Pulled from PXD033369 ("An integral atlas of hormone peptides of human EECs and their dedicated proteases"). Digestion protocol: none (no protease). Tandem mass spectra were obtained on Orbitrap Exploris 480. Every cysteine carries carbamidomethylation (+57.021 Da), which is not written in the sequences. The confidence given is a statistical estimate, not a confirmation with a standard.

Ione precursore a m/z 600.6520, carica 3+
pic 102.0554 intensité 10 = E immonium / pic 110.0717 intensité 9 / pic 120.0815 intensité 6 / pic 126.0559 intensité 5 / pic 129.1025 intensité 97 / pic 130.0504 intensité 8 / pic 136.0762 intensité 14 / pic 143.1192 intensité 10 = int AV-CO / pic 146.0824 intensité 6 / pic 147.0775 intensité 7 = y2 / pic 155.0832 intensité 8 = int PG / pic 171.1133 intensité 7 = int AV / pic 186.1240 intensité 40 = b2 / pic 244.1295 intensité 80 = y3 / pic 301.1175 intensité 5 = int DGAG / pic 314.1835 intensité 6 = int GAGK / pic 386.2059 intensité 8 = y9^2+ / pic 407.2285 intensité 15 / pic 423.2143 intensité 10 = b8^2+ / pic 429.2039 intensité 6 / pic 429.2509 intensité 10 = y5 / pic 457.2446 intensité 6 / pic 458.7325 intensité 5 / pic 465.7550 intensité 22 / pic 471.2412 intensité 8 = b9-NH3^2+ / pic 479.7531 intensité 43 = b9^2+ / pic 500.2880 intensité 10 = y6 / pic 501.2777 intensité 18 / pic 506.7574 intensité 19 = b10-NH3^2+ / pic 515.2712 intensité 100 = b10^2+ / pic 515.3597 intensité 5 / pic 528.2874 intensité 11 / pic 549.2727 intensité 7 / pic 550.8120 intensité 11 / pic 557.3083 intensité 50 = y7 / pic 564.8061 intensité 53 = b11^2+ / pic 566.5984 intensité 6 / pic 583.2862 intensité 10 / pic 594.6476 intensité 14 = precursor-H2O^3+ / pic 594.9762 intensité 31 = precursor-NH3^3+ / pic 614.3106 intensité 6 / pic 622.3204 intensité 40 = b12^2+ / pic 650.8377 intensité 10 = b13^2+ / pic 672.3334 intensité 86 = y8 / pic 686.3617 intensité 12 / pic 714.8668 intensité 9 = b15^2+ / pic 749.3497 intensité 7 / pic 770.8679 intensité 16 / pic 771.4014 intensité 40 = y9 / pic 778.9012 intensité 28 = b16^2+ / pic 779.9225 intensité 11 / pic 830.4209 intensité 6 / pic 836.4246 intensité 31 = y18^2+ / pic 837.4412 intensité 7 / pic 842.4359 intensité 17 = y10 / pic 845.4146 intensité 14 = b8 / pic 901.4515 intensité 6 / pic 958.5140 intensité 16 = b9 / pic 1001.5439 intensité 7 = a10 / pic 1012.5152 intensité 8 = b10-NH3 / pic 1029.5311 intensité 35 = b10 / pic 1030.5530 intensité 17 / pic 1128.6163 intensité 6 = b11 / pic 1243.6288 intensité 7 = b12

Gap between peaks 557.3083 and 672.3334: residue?
The gap equals 115.0251 and corresponds to aspartate (D), which has a residue mass of 115.0269.

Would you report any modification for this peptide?
No, there is none to report.

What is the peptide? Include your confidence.
KGESRSEALAVDGAGKPGA, high